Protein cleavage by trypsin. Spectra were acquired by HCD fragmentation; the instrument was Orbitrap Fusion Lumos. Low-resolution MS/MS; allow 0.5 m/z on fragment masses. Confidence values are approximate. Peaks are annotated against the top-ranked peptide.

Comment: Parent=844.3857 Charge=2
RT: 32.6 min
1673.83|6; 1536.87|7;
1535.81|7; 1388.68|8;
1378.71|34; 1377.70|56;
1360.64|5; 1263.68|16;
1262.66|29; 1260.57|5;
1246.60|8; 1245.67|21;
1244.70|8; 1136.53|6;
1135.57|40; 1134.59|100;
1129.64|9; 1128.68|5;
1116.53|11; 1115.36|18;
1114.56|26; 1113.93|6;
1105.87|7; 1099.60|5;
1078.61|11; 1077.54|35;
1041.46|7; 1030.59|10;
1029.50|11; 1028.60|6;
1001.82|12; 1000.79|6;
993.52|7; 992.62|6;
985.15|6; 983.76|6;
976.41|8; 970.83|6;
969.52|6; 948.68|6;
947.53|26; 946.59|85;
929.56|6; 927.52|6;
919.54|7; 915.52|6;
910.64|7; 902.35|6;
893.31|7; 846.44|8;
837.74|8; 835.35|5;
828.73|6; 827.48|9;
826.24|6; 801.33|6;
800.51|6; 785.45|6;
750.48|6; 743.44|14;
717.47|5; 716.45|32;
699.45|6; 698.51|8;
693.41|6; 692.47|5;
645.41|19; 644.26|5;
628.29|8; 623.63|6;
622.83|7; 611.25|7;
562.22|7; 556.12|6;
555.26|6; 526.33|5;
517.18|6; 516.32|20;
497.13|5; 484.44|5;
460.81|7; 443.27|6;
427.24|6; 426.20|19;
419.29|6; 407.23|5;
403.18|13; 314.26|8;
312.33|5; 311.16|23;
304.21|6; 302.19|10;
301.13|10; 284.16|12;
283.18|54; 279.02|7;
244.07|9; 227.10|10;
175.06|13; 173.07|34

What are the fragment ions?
{"y1": 175.06, "y2": 304.21, "y3": 403.18, "y4": 516.32, "y5": 645.41, "y6": 716.45, "y8": 946.59, "y9": 1077.54, "y10": 1134.59, "y11": 1262.66, "y12": 1377.70, "b2": 311.16, "b3": 426.20, "b5": 611.25, "y5-NH3": 628.29, "y6-H2O": 698.51, "y7-H2O": 827.48, "y8-NH3": 929.56, "y11-H2O": 1244.70, "y11-NH3": 1245.67, "y12-NH3": 1360.64, "a2": 283.18, "a4": 526.33, "b3 13C": 427.24, "y4 13C": 517.18, "y6 13C": 717.47, "y8 13C": 947.53, "y9 13C": 1078.61, "y10 13C": 1135.57, "y11-NH3 13C": 1246.60, "y11 13C": 1263.68, "y12 13C": 1378.71}

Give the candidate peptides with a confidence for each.
FYDQGMTEAEIVER
Conf.: almost certain, 99%

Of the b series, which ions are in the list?
b2, b3 and b5.

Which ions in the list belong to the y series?
y1, y2, y3, y4, y5, y6, y8, y9, y10, y11 and y12.